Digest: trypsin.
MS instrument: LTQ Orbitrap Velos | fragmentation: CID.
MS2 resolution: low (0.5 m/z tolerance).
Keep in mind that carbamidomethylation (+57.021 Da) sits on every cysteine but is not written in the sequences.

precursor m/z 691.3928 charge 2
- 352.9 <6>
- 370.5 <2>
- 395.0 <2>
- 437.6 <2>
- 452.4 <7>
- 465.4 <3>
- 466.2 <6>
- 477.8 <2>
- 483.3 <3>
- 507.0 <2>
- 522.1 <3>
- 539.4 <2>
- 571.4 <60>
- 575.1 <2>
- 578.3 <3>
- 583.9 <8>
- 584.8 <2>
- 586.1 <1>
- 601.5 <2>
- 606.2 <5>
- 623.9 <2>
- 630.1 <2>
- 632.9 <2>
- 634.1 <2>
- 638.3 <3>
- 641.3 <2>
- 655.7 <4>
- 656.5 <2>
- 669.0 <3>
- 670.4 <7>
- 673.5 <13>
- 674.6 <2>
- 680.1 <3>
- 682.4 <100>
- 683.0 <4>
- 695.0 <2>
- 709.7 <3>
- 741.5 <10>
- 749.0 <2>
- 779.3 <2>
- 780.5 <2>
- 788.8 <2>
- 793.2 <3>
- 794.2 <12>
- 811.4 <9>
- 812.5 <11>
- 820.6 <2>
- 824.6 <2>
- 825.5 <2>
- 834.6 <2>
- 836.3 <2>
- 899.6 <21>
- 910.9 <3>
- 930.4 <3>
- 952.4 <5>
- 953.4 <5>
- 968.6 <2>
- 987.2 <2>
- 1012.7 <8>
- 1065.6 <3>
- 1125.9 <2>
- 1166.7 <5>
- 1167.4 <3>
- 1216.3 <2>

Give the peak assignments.
571.4 y5 | 670.4 y6 | 741.5 y7 | 812.5 y8 | 899.6 y9 | 1012.7 y10 | 483.3 b4 | 811.4 b8 | 465.4 b4-H2O | 682.4 parent-H2O++

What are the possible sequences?
QQLISAAVPGLER
Est. probability: 99%
Also possible: none in contention

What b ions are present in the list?
b4 and b8.

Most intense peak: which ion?
m/z 682.4 represents parent-H2O++, namely the whole peptide after loss of water.

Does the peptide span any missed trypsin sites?
It has none.

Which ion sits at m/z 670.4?
m/z 670.4 = y6; the last 6 residues (VPGLER), charge 1+.